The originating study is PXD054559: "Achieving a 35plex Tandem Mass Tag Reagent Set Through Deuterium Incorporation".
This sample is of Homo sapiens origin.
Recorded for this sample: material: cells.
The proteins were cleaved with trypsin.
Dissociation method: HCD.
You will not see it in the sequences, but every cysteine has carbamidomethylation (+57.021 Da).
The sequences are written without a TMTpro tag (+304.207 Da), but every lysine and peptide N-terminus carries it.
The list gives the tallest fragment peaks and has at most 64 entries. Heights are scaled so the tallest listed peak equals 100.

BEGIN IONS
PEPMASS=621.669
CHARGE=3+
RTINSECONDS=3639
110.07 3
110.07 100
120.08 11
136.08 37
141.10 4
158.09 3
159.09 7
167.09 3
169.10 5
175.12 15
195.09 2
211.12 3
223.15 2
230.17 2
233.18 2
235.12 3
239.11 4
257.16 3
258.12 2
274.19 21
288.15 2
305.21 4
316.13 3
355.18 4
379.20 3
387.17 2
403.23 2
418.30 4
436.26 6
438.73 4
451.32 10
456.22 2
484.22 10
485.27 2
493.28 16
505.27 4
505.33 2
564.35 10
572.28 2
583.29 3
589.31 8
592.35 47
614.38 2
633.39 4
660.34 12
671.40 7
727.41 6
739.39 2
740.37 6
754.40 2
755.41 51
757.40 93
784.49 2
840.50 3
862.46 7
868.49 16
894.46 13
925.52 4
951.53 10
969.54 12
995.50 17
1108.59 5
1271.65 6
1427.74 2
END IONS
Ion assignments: 175.12 [y1] | 274.19 [y2] | 403.23 [y3] | 589.31 [y4] | 660.34 [y5] | 757.40 [y6] | 379.20 [y6++] | 894.46 [y7] | 995.50 [y8] | 1108.59 [y9] | 1271.65 [y10] | 1427.74 [y12] | 436.26 [b1] | 493.28 [b2] | 592.35 [b3] | 755.41 [b4] | 868.49 [b5] | 969.54 [b6] | 158.09 [y1-NH3] | 257.16 [y2-NH3] | 572.28 [y4-NH3] | 739.39 [y6-H2O] | 740.37 [y6-NH3] | 438.73 [y7-H2O++] | 951.53 [b6-H2O] | 564.35 [a3] | 727.41 [a4] | 840.50 [a5] | 141.10 [int PA-CO] | 169.10 [int PA] | 211.12 [int TH-CO] | 235.12 [int HP] | 239.11 [int TH] | 258.12 [int AW] | 316.13 [int WE] | 355.18 [int PAW] | 387.17 [int AWE] | 484.22 [int PAWE] | 583.29 [int PAWEV] | 110.07 [imm H] | 136.08 [imm Y] | 159.09 [imm W] | 305.21 [whole tag]
First choice: MGVYITHPAWEVR
Est. probability: 0.99
Formula: C80[13C]7H132N20[15N]2O21S | Explained intensity: 88% | Bonds covered: 12 of 12 | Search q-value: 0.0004 | Taxon: Homo sapiens